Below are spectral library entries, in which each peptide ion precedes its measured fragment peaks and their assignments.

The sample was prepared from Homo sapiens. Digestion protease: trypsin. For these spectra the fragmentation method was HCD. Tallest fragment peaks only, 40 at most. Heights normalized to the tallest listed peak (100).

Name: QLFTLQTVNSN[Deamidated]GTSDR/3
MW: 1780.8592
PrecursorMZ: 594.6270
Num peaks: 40
101.071 27 a1
110.072 21
120.081 85 Imm-F
129.066 12
136.076 11
158.092 8 y1-NH3
169.097 8
173.128 31 int. TV-CO
175.119 32 y1
187.144 8
197.128 25
201.123 41 int. TV
205.101 11
205.105 61
205.111 11
205.114 9
212.103 25
214.119 7 int. VN
214.155 10 a2
242.150 22 b2
246.156 9
343.198 9 int. TLQ
355.070 20
377.178 9 y3
478.225 7 y4
490.266 10 b4
535.247 57 y5
568.313 12
585.339 12 b5-H2O
650.274 55 y6
713.398 10 b6-H2O
737.305 54 y7
804.384 10
814.446 35 b7-H2O
832.457 10 b7
833.338 11 y8-H2O
834.321 42 y8-NH3
851.349 100 y8
950.416 8 y9
1054.526 17
Confidence in the match: 99%

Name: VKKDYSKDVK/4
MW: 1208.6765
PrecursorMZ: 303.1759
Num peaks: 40
84.081 100 Imm-K-NH3
85.065 4
101.108 3 Imm-K
129.102 78 y1-H2O
130.086 20 y1-NH3
136.075 18 Imm-Y
147.112 31 y1
187.107 5
216.134 3
226.118 5
228.170 4 b2
236.150 4 b4++
244.128 4
246.181 35 y2
251.102 6
288.670 3 y5++
322.175 3 b8+++
322.504 4
345.865 3
359.527 3
361.208 8 y3
365.200 13
370.201 5 y6++
370.876 9 y9+++
372.223 4 int. KKD
415.705 4
424.218 3
424.710 13
433.223 9
482.756 3 b8++
483.252 3 y8-NH3++
489.302 3 y4
491.763 10 y8++
494.223 6 int. KDYS
576.334 6 y5
609.250 5
622.317 5
719.332 5
737.344 3
854.424 3 y7
Confidence in the match: 99%

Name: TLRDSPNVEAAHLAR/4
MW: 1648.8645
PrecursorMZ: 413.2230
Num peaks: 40
102.055 13 Imm-E
110.072 34 Imm-H
115.087 10
116.071 5
169.097 7
173.092 5
175.119 23 y1
186.124 21 b3++
187.144 35 a2
201.123 12 int. VE-CO
203.083 10
203.089 18
212.103 16 int. PN
214.119 6 int. NV
215.139 6 b2
229.118 12 int. VE
246.156 19 y2
248.653 8 y4++
266.150 9
298.159 5
359.240 42 y3
375.205 8 y7-H2O++
384.211 8 y7++
391.172 5
395.193 7
433.745 6 y8++
472.251 8 int. LRDS
486.267 13 b4
496.299 42 y4
545.304 35 a5
555.289 23 b5-H2O
567.336 36 y5
570.263 10
573.299 100 b5
638.373 62 y6
683.348 7
749.406 9 y7-H2O
767.416 34 y7
777.400 13
784.395 34 b7
Confidence in the match: 99%